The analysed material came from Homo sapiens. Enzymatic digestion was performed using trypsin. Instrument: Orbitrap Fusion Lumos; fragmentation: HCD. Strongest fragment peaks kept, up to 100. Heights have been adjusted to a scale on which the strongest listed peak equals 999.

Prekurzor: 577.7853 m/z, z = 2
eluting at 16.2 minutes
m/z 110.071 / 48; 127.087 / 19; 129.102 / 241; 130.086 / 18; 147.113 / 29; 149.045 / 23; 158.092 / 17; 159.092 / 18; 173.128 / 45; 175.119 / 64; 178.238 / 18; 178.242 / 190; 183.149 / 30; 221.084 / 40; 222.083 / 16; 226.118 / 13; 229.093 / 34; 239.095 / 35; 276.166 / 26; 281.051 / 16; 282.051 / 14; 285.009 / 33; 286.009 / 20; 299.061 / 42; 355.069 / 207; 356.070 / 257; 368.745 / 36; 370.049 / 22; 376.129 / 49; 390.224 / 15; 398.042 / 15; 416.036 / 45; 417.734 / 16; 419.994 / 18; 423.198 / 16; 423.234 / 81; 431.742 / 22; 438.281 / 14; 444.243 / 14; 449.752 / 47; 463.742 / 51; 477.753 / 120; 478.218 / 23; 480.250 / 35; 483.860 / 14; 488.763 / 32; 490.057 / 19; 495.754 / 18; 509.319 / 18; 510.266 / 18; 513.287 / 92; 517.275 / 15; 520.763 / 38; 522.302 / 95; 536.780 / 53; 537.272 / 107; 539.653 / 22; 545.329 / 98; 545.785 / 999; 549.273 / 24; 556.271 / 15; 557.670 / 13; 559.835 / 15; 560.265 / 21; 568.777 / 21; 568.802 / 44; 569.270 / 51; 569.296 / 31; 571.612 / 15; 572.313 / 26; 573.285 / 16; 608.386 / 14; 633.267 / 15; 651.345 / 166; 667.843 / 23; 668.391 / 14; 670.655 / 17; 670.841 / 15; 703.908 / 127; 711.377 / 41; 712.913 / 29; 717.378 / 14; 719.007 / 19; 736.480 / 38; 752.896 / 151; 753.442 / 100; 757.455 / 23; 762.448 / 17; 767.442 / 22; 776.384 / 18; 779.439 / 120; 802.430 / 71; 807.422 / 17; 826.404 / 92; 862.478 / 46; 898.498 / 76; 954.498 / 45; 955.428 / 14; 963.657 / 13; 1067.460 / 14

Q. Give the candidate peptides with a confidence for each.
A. GGNM(ox)KEVFTR
Estimated confidence: 99%
Other contenders: none in contention

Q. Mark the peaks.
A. 545.79: prec-CH4SO 2+; 651.35: y5; 779.44: y6; 522.30: y4; 423.23: y3; 175.12: y1; 569.27: prec-NH3 2+; 463.74: y7 2+; 376.13: b4; 862.48: y7-CH4SO; 520.76: y8 2+; 229.09: b3; 488.76: y8-CH4SO 2+; 276.17: y2; 549.27: y9 2+; 431.74: y7-CH4SO 2+; 568.78: prec-H2O 2+; 158.09: y1-NH3; 390.22: y6 2+; 633.27: b6; 517.28: y9-CH4SO 2+

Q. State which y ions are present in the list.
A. y1, y2, y3, y4, y5, y6, y7, y8 and y9.

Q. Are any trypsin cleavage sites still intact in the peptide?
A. 1 altogether: after K5.

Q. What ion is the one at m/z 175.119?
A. m/z 175.119 is labelled y1, which refers to the last residue (R), charge 1+.

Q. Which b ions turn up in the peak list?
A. b3, b4 and b6.